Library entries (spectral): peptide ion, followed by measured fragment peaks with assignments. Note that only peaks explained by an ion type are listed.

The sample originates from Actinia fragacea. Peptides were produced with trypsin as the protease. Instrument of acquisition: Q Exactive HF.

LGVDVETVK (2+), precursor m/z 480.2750
102.055; 10 <imm. E> / 129.102; 91 <y1-H2O+> / 130.086; 32 <y1-NH3+> / 143.118; 45 <a2+> / 147.112; 77 <y1+>
171.112; 52 <b2+> / 246.181; 10 <y2+> / 272.123; 16 <internal GVD> / 347.228; 18 <y3+> / 385.207; 10 <b4+>
476.270; 26 <y4+> / 575.341; 40 <y5+> / 690.365; 65 <y6+> / 789.433; 32 <y7+> / 846.454; 100 <y8+>
Match confidence: 99%

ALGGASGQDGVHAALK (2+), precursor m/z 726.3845
129.102; 80 <y1-H2O+> / 130.086; 18 <y1-NH3+> / 147.112; 44 <y1+> / 157.133; 100 <a2+> / 185.128; 51 <b2+>
186.087; 26 <internal GGA> / 260.196; 24 <y2+> / 273.119; 15 <internal SGQ> / 299.171; 21 <b4+> / 331.233; 28 <y3+>
342.213; 21 <a5+> / 370.207; 14 <b5+> / 385.244; 43 <y4-NH3+> / 402.269; 31 <y4+> / 539.328; 43 <y5+>
541.782; 19 <y11++> / 625.317; 16 <y14-H2O++> / 634.321; 45 <y14++> / 695.418; 40 <y7+> / 810.444; 33 <y8+>
995.522; 58 <y10+> / 1050.491; 13 <b12+> / 1082.555; 78 <y11+> / 1121.530; 15 <b13+> / 1267.637; 54 <y14+>
Match confidence: 99%

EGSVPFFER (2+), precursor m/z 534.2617
102.055; 6 <a1+> / 120.081; 10 <imm. F> / 169.060; 5 <b2-H2O+> / 175.119; 13 <y1+> / 187.071; 4 <b2+>
256.092; 16 <b3-H2O+> / 274.103; 9 <b3+> / 348.178; 18 <y5++> / 451.228; 8 <y3+> / 598.297; 11 <y4+>
678.322; 5 <y5-NH3+> / 695.349; 100 <y5+>
Match confidence: 99%

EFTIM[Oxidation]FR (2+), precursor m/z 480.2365
102.055; 16 <a1+> / 120.081; 100 <imm. F> / 158.092; 16 <y1-NH3+> / 175.118; 36 <y1+> / 249.123; 46 <a2+>
259.107; 14 <b2-H2O+> / 291.656; 8 <y4++> / 322.186; 37 <y2+> / 360.155; 12 <b3-H2O+> / 405.223; 49 <y3-CH4SO+>
469.221; 81 <y3+> / 518.307; 31 <y4-CH4SO+> / 582.305; 34 <y4+> / 619.353; 65 <y5-CH4SO+> / 683.352; 46 <y5+>
Match confidence: 99%

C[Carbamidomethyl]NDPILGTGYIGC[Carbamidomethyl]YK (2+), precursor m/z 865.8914
129.102; 37 <y1-H2O+> / 130.086; 14 <y1-NH3+> / 133.043; 38 <a1+> / 136.075; 30 <imm. Y> / 147.112; 32 <y1+>
218.059; 12 <internal GC[Carbamidomethyl]> / 275.080; 40 <b2+> / 326.170; 18 <internal DPI> / 373.080; 26 <b3-NH3+> / 390.107; 100 <b3+>
470.132; 19 <b4-NH3+> / 487.157; 13 <b4+> / 527.229; 40 <y4+> / 572.246; 17 <a5+> / 600.239; 21 <b5+>
640.307; 22 <y5+> / 860.393; 24 <y7+> / 961.442; 18 <y8+> / 1018.462; 96 <y9+> / 1131.542; 45 <y10+>
1341.676; 46 <y12+>
Match confidence: 90%